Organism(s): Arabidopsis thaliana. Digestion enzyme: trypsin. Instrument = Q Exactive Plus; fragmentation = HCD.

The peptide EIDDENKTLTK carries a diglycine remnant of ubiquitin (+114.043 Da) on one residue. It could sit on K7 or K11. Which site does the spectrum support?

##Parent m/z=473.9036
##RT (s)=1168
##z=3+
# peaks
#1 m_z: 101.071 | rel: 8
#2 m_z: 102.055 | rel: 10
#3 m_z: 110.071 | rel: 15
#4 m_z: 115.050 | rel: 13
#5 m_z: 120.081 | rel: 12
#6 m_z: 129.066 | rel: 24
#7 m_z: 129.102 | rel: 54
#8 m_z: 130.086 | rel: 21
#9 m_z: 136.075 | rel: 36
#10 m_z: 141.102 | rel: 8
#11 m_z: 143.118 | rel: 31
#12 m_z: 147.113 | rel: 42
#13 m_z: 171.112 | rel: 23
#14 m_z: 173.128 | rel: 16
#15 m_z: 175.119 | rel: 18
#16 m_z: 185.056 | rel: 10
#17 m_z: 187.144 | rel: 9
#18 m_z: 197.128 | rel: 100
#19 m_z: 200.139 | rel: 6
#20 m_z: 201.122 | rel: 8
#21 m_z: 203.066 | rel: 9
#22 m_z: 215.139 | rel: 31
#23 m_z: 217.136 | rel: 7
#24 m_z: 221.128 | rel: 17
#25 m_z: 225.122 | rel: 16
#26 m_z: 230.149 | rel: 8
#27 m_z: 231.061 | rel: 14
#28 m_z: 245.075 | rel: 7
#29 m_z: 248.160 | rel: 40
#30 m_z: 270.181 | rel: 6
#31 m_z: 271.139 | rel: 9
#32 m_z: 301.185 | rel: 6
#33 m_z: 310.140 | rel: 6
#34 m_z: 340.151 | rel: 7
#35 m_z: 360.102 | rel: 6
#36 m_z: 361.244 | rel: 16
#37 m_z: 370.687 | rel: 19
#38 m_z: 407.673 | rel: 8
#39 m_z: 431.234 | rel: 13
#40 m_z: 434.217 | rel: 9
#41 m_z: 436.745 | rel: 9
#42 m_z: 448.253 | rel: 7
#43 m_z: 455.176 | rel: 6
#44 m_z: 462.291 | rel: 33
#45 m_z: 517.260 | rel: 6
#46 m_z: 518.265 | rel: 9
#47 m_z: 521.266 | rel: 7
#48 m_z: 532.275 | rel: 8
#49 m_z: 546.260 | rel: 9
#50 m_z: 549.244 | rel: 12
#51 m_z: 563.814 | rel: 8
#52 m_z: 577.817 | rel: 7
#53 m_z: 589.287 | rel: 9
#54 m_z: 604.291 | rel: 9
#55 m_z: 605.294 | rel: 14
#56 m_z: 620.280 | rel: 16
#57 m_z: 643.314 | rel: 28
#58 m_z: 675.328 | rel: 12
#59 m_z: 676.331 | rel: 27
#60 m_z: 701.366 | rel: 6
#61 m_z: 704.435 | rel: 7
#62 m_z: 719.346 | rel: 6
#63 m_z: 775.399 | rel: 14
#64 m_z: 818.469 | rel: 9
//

The fragment evidence, y1 at 147.113, y2 at 248.160 and y4 at 462.291, agrees with K7 but not with K11. Position of the modification: K7. Written out: EIDDENK(+114.04)TLTK.

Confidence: confident
Interpreted peaks: a1 102.055; y1-H2O 129.102; y1-NH3 130.086; y1 147.113; a2 215.139; b2-H2O 225.122; y2-H2O 230.149; y2 248.160; b3-H2O 340.151; DDE internal 360.102; y3 361.244; b4-H2O 455.176; y4 462.291; y9^2 589.287; y5 704.435; y6 818.469